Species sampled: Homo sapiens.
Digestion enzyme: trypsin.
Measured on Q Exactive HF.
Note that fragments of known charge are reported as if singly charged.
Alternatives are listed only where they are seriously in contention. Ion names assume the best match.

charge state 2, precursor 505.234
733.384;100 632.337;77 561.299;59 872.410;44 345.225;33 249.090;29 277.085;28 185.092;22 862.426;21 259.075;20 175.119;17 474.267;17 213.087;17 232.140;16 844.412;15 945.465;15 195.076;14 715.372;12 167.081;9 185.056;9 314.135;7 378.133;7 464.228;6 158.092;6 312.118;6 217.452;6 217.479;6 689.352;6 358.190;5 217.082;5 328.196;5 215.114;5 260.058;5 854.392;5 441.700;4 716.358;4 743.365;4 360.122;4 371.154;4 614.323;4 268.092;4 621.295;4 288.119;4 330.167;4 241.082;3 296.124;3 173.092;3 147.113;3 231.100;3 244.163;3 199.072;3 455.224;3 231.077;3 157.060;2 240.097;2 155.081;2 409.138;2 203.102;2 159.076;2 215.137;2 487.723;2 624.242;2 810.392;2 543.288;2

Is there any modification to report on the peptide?
Yes. Present: oxidation on M1.

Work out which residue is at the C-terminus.
Arginine, written R.

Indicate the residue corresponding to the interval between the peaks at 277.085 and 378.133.
The distance between the peaks is 101.048, which fits the residue mass of threonine (T), 101.048.

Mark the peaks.
y1 (175.119); y2 (232.140); y3 (345.225); y4 (474.267); y5 (561.299); y6 (632.337); y7 (733.384); y8 (862.426); b2 (277.085); b3 (378.133); y1-NH3 (158.092); y2-NH3 (215.114); y3-NH3 (328.196); y5-H2O (543.288); y6-H2O (614.323); y7-H2O (715.372); y7-NH3 (716.358); y7-H2O 2+ (358.190); y8-H2O (844.412); b2-CH4SO (213.087); b2-H2O (259.075); b3-CH4SO (314.135); b3-H2O (360.122); a2 (249.090); TA-H2O internal (155.081); AS internal (159.076); TA internal (173.092); SE-H2O internal (199.072); ET-CO internal (203.102); SE internal (217.082); ET internal (231.100); ASE internal (288.119); SEL internal (330.167)

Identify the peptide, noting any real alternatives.
  M(ox)ETASELGR (99%)

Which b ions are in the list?
b2 and b3.

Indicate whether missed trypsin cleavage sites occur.
Missed sites: 0.

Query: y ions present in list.
y1, y2, y3, y4, y5, y6, y7 and y8.